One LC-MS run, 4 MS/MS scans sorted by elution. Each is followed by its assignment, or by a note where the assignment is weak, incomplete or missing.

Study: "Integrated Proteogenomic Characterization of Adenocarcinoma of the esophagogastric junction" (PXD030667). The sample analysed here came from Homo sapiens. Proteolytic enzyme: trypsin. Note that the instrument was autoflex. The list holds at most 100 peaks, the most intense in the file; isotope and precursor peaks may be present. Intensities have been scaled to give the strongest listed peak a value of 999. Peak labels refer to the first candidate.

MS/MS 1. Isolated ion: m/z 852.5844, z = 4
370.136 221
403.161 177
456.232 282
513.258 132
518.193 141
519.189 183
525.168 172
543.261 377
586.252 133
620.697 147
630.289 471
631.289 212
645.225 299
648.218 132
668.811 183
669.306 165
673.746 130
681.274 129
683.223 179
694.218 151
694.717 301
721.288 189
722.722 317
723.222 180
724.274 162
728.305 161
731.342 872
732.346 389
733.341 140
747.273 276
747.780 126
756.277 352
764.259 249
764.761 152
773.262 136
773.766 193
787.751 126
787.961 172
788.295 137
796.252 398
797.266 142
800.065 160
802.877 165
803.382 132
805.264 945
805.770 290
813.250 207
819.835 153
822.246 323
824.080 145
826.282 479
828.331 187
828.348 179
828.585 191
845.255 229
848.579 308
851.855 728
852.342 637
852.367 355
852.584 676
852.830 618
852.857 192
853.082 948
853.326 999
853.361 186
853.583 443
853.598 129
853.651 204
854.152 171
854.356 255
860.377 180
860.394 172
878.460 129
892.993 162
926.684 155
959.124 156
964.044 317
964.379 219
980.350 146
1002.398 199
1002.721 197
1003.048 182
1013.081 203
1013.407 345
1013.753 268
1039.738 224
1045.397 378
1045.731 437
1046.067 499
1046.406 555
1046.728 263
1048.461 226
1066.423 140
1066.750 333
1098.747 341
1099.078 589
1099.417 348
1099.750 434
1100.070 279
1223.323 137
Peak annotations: 456.232 = y4+, 543.261 = y5+, 630.289 = y6+, 731.342 = y7+, 860.377 = y8+, 1048.461 = y10+, 964.044 = y25+++, 1002.398 = y26+++, 1045.397 = y27+++, 1098.747 = y28+++, 403.161 = b3+, 518.193 = b4+, 892.993 = b22+++, 926.684 = b23+++, 852.584 = precursor++++, 631.289 = y6+ M+1, 732.346 = y7+ M+1, 852.830 = precursor++++ M+1, 853.082 = precursor++++ M+2, 853.326 = precursor++++ M+3, 964.379 = y25+++ M+1, 1045.731 = y27+++ M+1, 1046.067 = y27+++ M+2, 1046.406 = y27+++ M+3, 1099.078 = y28+++ M+1, 1099.417 = y28+++ M+2, 1099.750 = y28+++ M+3
Leading candidate: LC(cam)EDS(ph)TSSRPC(cam)SWHMGQMESTETSSSGHR
Conf.: 20%
Lower-ranked matches: LC(cam)EDSTSS(ph)RPC(cam)SWHMGQMESTETSSSGHR, probability 15%; LC(cam)EDSTS(ph)SRPC(cam)SWHMGQMESTETSSSGHR, probability 15%; LC(cam)EDSTSSRPC(cam)S(ph)WHMGQMESTETSSSGHR, probability 15%
Neutral mass: 3406.308 Da

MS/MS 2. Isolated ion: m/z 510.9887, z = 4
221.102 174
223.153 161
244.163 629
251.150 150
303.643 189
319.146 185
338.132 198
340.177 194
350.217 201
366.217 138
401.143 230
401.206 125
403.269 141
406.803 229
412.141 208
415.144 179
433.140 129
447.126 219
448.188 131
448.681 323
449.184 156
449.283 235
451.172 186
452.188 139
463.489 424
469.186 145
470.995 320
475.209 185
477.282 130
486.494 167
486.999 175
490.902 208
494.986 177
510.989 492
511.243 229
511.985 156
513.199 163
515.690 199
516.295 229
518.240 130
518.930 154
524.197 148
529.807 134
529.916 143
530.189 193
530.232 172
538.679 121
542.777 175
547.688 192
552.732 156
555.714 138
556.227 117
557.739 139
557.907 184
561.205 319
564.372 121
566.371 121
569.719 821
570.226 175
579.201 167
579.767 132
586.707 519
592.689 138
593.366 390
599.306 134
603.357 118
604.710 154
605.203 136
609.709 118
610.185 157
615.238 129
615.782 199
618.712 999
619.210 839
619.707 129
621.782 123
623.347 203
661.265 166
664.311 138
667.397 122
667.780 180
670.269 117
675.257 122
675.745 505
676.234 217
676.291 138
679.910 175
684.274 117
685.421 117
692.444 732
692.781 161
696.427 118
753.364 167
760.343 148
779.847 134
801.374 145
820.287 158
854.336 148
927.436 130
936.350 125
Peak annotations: 244.163 = y2+, 593.366 = y5+, 692.444 = y6+, 403.269 = y7++, 561.205 = b4+, 433.140 = b6++, 618.712 = b9++, 675.257 = b10++, 477.282 = y4-NH3+, 516.295 = y9-NH3++, 623.347 = y11-H3PO4++, 221.102 = b2-CH4SO+, 448.188 = b7-H3PO4++, 569.719 = b9-H3PO4++, 609.709 = b9-H2O++, 486.494 = precursor-H3PO4++++, 510.989 = precursor++++, 350.217 = internal-VHI, 511.243 = precursor++++ M+1, 619.210 = b9++ M+1, 619.707 = b9++ M+2
Leading candidate: M(ox)HEFHS(ph)QENLVVHIPK
Conf.: 99%
Neutral mass: 2039.926 Da

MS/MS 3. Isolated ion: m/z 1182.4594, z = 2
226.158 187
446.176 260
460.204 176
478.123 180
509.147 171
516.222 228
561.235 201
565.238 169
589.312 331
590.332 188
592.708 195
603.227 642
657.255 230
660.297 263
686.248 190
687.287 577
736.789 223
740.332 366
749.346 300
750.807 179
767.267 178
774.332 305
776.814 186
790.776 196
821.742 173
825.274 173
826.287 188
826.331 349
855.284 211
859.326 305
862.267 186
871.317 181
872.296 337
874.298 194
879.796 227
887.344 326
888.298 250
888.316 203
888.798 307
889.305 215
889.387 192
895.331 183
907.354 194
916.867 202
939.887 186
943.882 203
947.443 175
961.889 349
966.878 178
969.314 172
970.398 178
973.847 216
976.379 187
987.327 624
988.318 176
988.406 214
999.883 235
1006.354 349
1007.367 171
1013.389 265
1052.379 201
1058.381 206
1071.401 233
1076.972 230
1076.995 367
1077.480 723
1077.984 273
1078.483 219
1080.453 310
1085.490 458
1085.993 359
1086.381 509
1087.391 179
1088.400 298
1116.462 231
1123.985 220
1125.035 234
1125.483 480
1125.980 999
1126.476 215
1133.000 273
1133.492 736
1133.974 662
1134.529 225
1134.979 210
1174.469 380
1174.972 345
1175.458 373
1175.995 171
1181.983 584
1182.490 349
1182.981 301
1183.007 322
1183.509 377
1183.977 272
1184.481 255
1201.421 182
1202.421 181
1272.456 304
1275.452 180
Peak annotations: 589.312 = y6+, 749.346 = y7+, 446.176 = b3+, 872.296 = b7+, 987.327 = b8+, 1086.381 = b9+, 1201.421 = b10+, 1272.456 = b11+, 888.298 = b15++, 1088.400 = b19++, 687.287 = b6-H3PO4+, 767.267 = b6-H2O+, 774.332 = b7-H3PO4+, 855.284 = b7-NH3+, 969.314 = b8-H2O+, 988.406 = b9-H3PO4+, 592.708 = b10-NH3++, 1174.469 = b11-H3PO4+, 879.796 = b15-NH3++, 1133.492 = precursor-H3PO4++, 888.798 = b15++ M+1, 889.305 = b15++ M+2, 1087.391 = b9+ M+1, 1202.421 = b10+ M+1
Leading candidate: EC(cam)RTS(ph)ASDVDADNNC(cam)LGTEVA
Conf.: 70%
Lower-ranked matches: EC(cam)RT(ph)SASDVDADNNC(cam)LGTEVA, probability 20%; EC(cam)RTSAS(ph)DVDADNNC(cam)LGTEVA, probability 10%
Neutral mass: 2362.904 Da

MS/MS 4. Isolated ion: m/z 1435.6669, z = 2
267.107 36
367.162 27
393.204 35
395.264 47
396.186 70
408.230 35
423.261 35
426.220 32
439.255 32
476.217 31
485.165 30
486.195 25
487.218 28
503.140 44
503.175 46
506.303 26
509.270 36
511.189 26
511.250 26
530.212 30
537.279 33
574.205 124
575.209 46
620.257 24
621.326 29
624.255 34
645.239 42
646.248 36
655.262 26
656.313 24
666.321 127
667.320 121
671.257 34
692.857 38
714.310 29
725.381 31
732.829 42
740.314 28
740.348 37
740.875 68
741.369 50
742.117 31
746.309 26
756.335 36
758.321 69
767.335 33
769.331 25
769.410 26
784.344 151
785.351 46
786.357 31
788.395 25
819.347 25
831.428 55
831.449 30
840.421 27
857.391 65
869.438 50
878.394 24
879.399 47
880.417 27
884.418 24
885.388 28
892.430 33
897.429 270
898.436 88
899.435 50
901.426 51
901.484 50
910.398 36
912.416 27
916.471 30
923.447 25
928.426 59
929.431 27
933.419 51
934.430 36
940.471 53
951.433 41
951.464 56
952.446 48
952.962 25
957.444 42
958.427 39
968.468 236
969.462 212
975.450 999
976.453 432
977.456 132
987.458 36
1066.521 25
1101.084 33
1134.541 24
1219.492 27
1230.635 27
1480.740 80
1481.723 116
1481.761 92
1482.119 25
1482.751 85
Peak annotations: 537.279 = y5+, 666.321 = y6+, 878.394 = y8+, 975.450 = y9+, 1480.740 = y14+, 740.875 = y14++, 987.458 = y19++, 574.205 = b6+, 671.257 = b7+, 784.344 = b8+, 897.429 = b9+, 968.468 = b10+, 957.444 = y9-H2O+, 958.427 = y9-NH3+, 951.433 = b10-NH3+, 1134.541 = b12-H2O+, 869.438 = a9+, 940.471 = a10+, 395.264 = internal-PILA, 439.255 = internal-DPIL, 621.326 = internal-PTIPPD, 575.209 = b6+ M+1, 785.351 = b8+ M+1, 786.357 = b8+ M+2, 898.436 = b9+ M+1, 899.435 = b9+ M+2, 976.453 = y9+ M+1, 977.456 = y9+ M+2
Leading candidate: AGSNEDPILAPSGT(ph)PPPTIPPDETFGGR
Conf.: 70%
Lower-ranked matches: AGSNEDPILAPS(ph)GTPPPTIPPDETFGGR, probability 20%
Neutral mass: 2869.319 Da